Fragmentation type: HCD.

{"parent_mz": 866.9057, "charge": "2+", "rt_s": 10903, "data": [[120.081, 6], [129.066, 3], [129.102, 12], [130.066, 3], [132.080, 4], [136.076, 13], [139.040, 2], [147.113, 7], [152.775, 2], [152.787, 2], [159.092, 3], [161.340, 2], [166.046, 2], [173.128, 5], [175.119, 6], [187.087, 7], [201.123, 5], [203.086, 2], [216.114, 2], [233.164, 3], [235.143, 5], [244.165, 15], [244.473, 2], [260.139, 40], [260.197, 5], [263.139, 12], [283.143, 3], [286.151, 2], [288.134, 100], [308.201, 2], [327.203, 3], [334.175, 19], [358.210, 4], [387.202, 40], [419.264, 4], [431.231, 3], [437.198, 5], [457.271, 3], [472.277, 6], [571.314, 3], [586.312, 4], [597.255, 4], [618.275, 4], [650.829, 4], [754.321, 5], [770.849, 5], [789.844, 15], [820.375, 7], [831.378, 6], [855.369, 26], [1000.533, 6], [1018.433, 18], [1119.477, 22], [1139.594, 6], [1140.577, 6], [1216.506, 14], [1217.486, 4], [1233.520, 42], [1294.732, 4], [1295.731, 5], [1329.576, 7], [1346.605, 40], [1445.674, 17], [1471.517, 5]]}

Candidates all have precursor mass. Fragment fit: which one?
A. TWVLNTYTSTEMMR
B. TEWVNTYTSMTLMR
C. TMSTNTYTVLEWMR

A, TWVLNTYTSTEMMR. Matched fragment ions of the b and y series: 11 for A, 1 for B and 1 for C.

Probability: 99%
Fragment ions: 288.134: b2+; 1233.520: y10+; 1346.605: y11+; 260.139: a2+; 387.202: b3+; 855.369: y7+; 1119.477: y9+; 1018.433: y8+; 1445.674: y12+; 1216.506: y10-NH3+; 136.076: Imm-Y; 1329.576: y11-NH3+; 175.119: y1+; 754.321: y6+; 437.198: y3+; 159.092: Imm-W; 327.203: internal VLN